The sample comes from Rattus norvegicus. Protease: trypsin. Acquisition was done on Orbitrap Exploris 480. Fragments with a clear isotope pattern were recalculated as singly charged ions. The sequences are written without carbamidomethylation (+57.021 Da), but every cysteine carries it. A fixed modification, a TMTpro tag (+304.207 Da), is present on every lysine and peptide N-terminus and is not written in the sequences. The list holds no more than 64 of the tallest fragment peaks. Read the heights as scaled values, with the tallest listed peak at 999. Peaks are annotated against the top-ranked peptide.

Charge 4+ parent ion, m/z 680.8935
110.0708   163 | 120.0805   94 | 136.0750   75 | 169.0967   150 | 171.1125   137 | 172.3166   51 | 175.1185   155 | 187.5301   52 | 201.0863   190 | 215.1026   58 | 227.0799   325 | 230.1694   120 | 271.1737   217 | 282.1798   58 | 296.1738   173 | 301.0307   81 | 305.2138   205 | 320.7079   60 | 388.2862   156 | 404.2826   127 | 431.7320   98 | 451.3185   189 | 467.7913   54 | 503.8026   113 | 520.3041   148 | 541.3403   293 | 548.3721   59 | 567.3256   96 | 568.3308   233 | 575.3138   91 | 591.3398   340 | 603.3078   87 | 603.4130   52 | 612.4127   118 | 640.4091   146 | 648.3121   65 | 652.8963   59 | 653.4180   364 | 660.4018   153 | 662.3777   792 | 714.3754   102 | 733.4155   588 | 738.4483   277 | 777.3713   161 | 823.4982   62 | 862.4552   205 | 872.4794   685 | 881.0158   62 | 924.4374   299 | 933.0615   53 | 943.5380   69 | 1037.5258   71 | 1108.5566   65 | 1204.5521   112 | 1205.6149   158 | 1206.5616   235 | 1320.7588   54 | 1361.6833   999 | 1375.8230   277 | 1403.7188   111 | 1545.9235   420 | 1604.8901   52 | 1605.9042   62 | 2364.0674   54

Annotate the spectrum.
175.1185 (y1 +R) | 660.4018 (y6) | 872.4794 (y8 +PD) | 652.8963 (y9²⁺ +K) | 1375.8230 (y10 +A) | 1545.9235 (y12 +AV) | 520.3041 (b2 +SQ) | 591.3398 (b3 +A) | 662.3777 (b4 +A) | 733.4155 (b5 +A) | 862.4552 (b6 +E) | 271.1737 (y2-NH3) | 603.4130 (int VAK) | 305.2138 (cleaved tag)

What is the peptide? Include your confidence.
SQAAAEVDVAVAKPDLTSALR [near certain]

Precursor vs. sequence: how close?
Using the theoretical m/z of 680.8914, one obtains an error of +3.1 ppm.

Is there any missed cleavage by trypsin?
Missed cleavages: none.

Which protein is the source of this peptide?
Alpha-internexin (Ina, P23565), residues 246 to 266.